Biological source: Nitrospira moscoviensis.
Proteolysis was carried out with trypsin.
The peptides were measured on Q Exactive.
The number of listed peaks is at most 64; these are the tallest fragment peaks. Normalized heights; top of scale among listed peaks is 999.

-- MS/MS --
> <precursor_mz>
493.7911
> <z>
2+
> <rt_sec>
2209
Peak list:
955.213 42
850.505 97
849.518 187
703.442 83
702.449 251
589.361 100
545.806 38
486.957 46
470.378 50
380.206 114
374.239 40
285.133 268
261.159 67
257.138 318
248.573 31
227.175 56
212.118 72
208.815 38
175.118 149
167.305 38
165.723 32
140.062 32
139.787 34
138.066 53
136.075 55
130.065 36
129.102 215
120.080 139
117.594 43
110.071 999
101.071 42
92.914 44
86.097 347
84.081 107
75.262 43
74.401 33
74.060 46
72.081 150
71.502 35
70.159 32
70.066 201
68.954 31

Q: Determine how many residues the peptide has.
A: Number of residues: 8.

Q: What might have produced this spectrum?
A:
  HFILLTSR | 99%

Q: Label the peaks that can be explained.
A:
mz,ion
74.060,imm T
86.097,imm L/I
110.071,imm H
120.080,imm F
175.118,y1
227.175,int IL
257.138,a2
261.159,int FI
285.133,b2
374.239,int FIL
380.206,b3-H2O
589.361,y5
702.449,y6
849.518,y7

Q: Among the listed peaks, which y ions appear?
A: y1, y5, y6 and y7.